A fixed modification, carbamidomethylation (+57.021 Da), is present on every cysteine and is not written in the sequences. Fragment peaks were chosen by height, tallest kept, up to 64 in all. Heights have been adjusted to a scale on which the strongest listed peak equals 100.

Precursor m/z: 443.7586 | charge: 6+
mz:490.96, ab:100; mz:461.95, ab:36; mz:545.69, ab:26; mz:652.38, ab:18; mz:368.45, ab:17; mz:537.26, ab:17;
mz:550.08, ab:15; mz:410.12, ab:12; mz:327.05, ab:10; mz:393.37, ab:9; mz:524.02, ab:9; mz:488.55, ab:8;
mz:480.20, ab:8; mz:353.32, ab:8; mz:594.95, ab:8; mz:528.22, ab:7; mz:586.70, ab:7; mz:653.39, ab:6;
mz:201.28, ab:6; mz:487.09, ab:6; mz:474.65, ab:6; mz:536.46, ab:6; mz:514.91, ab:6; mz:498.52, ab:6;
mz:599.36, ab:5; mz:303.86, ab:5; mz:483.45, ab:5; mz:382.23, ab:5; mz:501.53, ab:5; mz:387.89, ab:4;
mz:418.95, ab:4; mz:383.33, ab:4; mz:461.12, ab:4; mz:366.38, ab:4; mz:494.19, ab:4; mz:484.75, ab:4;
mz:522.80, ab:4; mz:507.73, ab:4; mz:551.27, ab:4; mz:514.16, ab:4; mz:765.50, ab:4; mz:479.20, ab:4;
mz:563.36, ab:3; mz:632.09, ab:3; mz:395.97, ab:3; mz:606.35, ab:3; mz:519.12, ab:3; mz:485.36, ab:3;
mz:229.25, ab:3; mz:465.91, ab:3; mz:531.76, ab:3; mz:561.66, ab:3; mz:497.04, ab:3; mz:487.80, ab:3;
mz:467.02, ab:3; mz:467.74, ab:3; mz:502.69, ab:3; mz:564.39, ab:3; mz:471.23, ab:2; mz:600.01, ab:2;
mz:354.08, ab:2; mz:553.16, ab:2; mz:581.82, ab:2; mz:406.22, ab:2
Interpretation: DLKKFETLNVSGKVPHVLPLKSHA (high, 99%)
Precursor error: +0.6 ppm | Bond coverage: 9 of 23 | Source protein: Sulfite reductase [NADPH] subunit beta (sir1, Q1K9C2) | Location: 45-68 | Protein's organism: Schizosaccharomyces pombe | Observed mass: 2656.508 Da
Explained peaks: 652.38 [y6]; 327.05 [y6^2+]; 765.50 [y7]; 550.08 [y10^2+]; 461.95 [y13^3+]; 490.96 [y14^3+]; 524.02 [y15^3+]; 229.25 [b2]; 485.36 [b4]; 488.55 [b8^2+]; 545.69 [b9^2+]; 537.26 [y5-H2O]; 653.39 [y6 M+1]

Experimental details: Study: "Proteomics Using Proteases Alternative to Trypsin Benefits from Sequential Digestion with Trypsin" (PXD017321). The biological material was derived from Schizosaccharomyces pombe OY26. Experimental condition: strain: oy26; material: whole cell lysate; extract: in-gel digest with AspN. The proteins were cleaved with Asp-N. Fragment spectra were generated by CID and measured on LTQ Orbitrap Elite. The fragment scans are low resolution (about ±0.5 m/z).